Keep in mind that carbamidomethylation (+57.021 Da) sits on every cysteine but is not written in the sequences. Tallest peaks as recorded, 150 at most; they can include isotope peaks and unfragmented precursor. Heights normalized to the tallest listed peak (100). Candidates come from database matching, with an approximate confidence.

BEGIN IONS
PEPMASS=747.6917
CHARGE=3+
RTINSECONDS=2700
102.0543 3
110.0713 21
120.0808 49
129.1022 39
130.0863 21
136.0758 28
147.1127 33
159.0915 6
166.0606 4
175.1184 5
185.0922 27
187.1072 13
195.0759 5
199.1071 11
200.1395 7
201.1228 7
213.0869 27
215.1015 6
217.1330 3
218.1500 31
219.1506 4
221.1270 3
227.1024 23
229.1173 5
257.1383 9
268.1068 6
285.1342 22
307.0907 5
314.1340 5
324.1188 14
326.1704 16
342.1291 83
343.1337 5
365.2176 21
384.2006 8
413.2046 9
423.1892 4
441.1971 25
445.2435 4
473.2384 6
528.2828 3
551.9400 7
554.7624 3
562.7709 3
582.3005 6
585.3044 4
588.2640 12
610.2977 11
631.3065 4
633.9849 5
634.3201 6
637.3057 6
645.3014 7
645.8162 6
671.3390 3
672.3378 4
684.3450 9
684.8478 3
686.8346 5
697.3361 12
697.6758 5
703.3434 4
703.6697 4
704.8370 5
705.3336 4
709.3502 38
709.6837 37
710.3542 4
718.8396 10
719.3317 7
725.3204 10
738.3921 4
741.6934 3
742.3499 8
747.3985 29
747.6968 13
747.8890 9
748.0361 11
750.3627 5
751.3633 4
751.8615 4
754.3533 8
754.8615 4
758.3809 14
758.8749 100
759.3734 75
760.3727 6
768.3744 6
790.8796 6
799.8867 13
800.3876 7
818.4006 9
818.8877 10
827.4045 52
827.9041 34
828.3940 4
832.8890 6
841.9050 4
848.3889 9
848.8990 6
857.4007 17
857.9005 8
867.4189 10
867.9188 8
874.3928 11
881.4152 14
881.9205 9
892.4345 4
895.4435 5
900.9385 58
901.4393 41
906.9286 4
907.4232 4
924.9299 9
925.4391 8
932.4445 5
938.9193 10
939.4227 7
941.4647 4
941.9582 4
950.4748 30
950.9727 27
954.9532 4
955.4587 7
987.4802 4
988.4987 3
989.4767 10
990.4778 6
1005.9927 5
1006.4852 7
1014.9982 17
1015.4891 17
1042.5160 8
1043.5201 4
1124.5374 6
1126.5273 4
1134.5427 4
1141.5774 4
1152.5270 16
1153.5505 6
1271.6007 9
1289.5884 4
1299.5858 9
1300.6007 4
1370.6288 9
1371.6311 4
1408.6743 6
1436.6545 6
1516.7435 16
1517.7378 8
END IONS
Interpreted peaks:
mz,ion
147.1127,y(1)
218.1500,y(2)
365.2176,y(3)
528.2828,y(4)
585.3044,y(5)
672.3378,y(6)
874.3928,y(8)
987.4802,y(9)
1134.5427,y(10)
1516.7435,y(13)
758.8749,y(13)²⁺
827.4045,y(14)²⁺
900.9385,y(15)²⁺
950.4748,y(16)²⁺
633.9849,y(16)³⁺
1014.9982,y(17)²⁺
709.3502,y(18)³⁺
213.0869,b(2)
342.1291,b(3)
441.1971,b(4)
588.2640,b(5)
725.3204,b(6)
684.3450,b(11)²⁺
857.4007,b(15)²⁺
938.9193,b(16)²⁺
129.1022,y(1)-H2O
130.0863,y(1)-NH3
200.1395,y(2)-H2O
201.1228,y(2)-NH3
742.3499,y(7)-NH3
637.3057,y(11)-NH3²⁺
750.3627,y(13)-NH3²⁺
818.4006,y(14)-H2O²⁺
818.8877,y(14)-NH3²⁺
892.4345,y(15)-NH3²⁺
941.4647,y(16)-H2O²⁺
1005.9927,y(17)-H2O²⁺
195.0759,b(2)-H2O
324.1188,b(3)-H2O
423.1892,b(4)-H2O
848.3889,b(15)-H2O²⁺
185.0922,a(2)
314.1340,a(3)
413.2046,a(4)
741.6934,precursor-H2O³⁺
747.6968,precursor³⁺
199.1071,PE-CO internal
227.1024,PE internal
229.1173,EV internal
257.1383,FH-CO internal
285.1342,FH internal
326.1704,PEV internal
384.2006,VFH internal
473.2384,PEVF internal
610.2977,PEVFH internal
758.3809,PERFLD internal
102.0543,imm. E
110.0713,imm. H
120.0808,imm. F
136.0758,imm. Y
219.1506,y(2) isotope
343.1337,b(3) isotope
634.3201,y(16)³⁺ isotope
684.8478,b(11)²⁺ isotope
709.6837,y(18)³⁺ isotope
748.0361,precursor³⁺ isotope
759.3734,y(13)²⁺ isotope
827.9041,y(14)²⁺ isotope
857.9005,b(15)²⁺ isotope
901.4393,y(15)²⁺ isotope
939.4227,b(16)²⁺ isotope
941.9582,y(16)-H2O²⁺ isotope
950.9727,y(16)²⁺ isotope
1517.7378,y(13) isotope
Peptide: DPEVFHPERFLDSSGYFAK
Conf.: 0.99
Modifications: none
Chemical formula: C104H145N25O31
Theoretical neutral mass: 2240.0538 Da
Explained intensity: 73%

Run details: Sample details: run type: standard. Fragmentation type: HCD. These are synthetic peptides, not a digest.